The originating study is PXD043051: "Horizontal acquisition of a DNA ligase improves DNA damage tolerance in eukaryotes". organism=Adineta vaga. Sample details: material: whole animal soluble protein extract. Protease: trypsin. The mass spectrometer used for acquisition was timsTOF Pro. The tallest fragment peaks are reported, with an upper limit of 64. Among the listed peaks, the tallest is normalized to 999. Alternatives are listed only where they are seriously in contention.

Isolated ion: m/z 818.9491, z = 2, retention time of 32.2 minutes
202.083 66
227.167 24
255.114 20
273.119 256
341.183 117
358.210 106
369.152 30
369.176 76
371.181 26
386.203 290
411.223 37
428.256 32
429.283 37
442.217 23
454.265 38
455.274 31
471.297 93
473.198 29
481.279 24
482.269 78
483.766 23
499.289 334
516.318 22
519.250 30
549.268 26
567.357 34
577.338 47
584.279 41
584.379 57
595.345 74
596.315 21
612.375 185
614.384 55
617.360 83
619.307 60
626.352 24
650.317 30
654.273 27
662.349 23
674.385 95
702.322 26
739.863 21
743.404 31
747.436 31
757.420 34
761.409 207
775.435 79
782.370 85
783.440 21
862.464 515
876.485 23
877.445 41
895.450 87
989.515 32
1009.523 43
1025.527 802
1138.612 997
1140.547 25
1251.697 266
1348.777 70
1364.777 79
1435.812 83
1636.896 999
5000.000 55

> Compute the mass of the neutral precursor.
It comes to 1635.884 Da, via (m/z − 1.00728) × 2.

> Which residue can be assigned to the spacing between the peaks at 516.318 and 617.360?
The gap comes to 101.042. The residue that fits is threonine (T), residue mass 101.048.

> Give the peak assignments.
429.283 = y4, 516.318 = y5, 617.360 = y6, 674.385 = y7, 761.409 = y8, 862.464 = y9, 1025.527 = y10, 1138.612 = y11, 1251.697 = y12, 626.352 = y12^2, 1364.777 = y13, 1435.812 = y14, 202.083 = b2, 273.119 = b3, 386.203 = b4, 499.289 = b5, 612.375 = b6, 775.435 = b7, 876.485 = b8, 743.404 = y8-H2O, 369.176 = b4-NH3, 481.279 = b5-H2O, 595.345 = b6-NH3, 757.420 = b7-H2O, 358.210 = a4, 584.379 = a6, 747.436 = a7, 1636.896 = p

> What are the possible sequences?
* SNALIIYTSGTSGKPK: very strong

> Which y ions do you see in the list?
y4, y5, y6, y7, y8, y9, y10, y11, y12, y13 and y14.